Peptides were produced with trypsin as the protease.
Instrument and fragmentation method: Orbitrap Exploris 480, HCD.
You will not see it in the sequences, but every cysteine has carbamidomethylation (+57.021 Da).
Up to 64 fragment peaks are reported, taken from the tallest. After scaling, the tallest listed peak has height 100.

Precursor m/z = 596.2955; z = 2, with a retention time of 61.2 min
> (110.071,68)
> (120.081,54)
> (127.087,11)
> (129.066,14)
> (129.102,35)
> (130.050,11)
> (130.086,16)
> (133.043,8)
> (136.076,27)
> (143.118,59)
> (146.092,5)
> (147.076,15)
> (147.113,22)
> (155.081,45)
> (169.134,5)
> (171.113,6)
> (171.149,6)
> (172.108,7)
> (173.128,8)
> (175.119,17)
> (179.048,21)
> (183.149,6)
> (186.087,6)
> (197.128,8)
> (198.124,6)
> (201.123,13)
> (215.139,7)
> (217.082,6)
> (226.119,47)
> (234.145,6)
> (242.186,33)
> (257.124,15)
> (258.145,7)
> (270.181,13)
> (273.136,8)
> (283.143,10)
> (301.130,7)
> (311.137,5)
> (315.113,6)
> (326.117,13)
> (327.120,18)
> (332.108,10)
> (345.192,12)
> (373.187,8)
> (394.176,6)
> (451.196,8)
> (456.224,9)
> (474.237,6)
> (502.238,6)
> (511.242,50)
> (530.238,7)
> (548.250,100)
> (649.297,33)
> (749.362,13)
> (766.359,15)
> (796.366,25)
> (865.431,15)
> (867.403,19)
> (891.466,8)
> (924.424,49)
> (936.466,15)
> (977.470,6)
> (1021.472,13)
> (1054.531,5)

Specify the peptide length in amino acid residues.
12 amino acid residues.

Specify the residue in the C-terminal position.
K (lysine).

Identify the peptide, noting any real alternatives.
GLPGAFTPGCSK
Estimated confidence: 0.99
Runners-up: none

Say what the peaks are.
120.081: imm(F)
127.087: PG-CO internal
129.066: GA internal
129.102: y1-H2O
130.086: y1-NH3
133.043: imm(C(cam))
143.118: a2
147.113: y1
155.081: PG internal
171.113: b2
226.119: PGA internal
234.145: y2
315.113: PGC internal
373.187: PGAF internal
394.176: y3
451.196: y4
474.237: PGAFT internal
502.238: y10-H2O++
511.242: y10++
530.238: y5-H2O
548.250: y5
649.297: y6
796.366: y7
867.403: y8
924.424: y9
1021.472: y10

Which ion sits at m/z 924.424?
Ion y9 is the peak at m/z 924.424: the last 9 residues (GAFTPGCSK), charge 1+.